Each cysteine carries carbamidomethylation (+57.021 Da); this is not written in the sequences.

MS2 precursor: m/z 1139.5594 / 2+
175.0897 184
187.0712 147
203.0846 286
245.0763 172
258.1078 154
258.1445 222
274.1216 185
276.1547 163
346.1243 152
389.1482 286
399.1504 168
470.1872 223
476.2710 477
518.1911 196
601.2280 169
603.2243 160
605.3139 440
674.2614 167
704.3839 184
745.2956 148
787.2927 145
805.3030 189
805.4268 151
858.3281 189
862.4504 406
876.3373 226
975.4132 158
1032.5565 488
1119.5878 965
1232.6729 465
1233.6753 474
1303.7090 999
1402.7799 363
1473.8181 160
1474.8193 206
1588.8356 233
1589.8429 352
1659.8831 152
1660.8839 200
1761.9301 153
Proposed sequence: MAADETADAVAISGLGTVESIEK
Match confidence: almost certain
Modified residues: none
Chemical formula: C95H160N24O38S
Calculated monoisotopic mass: 2277.1046 Da
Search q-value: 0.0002
Species: Methanothermobacter thermautotrophicus
Peaks accounted for:
175.09,a2
187.07,int. AD
203.08,b2
245.08,int. DE
258.11,int. AAD
258.14,y2-H2O
274.12,b3
276.15,y2
346.12,int. DET
389.15,b4
476.27,y4
518.19,b5
601.23,b6-H2O
605.31,y5
704.38,y6
787.29,b8-H2O
805.30,b8
805.43,y7
858.33,b9-H2O
862.45,y8
876.34,b9
975.41,b10
1032.56,y10
1119.59,y11
1232.67,y12
1233.68,y12 iso1
1303.71,y13
1402.78,y14
1473.82,y15
1474.82,y15 iso1
1588.84,y16
1589.84,y16 iso1
1659.88,y17
1660.88,y17 iso1

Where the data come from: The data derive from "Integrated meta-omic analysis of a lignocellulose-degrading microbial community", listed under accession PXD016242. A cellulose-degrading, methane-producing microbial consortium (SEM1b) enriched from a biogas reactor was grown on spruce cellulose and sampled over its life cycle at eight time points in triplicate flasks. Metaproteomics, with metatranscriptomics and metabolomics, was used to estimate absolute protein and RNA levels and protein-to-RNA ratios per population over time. Experimental condition: organism: SEM1b microbial consortium (Ruminiclostridium thermocellum, Coprothermobacter proteolyticus, Methanothermobacter thermautotrophicus and others); material: cells from culture; medium: spruce cellulose medium; time: 13 h. Protein digestion was performed with trypsin. Instrument used: Q Exactive. Fragmentation used: HCD.